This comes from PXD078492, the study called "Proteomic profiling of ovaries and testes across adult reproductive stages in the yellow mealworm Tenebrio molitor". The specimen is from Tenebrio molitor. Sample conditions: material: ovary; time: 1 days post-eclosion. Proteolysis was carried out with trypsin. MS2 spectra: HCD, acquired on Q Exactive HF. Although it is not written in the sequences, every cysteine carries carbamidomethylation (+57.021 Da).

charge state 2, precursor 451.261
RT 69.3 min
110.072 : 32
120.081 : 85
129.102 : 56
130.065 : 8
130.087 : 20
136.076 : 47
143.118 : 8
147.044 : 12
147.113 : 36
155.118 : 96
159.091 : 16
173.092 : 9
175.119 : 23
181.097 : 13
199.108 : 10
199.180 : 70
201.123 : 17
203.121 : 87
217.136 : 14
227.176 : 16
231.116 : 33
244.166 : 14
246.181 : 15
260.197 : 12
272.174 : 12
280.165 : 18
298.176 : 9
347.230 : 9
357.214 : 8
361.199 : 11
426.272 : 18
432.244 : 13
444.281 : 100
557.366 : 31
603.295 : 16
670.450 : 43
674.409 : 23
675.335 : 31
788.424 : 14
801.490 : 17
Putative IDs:
- ILGWGVEK - 95%
Chemical formula: C43H68N10O11
Share of listed intensity explained: 25%
Bond coverage: 4 of 7
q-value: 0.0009
Precursor neutral mass: 900.507 Da
Stretches of unproven order: G3-W4, G5-E7
Assignments: 129.102 [y1-H2O+], 130.087 [y1-NH3+], 147.113 [y1+], 159.091 [Imm-W], 199.180 [a2+], 227.176 [b2+], 357.214 [y3-H2O+], 432.244 [y4+], 675.335 [y6+], 788.424 [y7+]
Probably mixed in: VMILPTVK, charge 2, m/z 450.78; its peaks: 231.116 [b2+], 246.181 [y2+], 347.230 [y3+], 444.281 [y4+], 557.366 [y5+], 670.450 [y6+], 801.490 [y7+]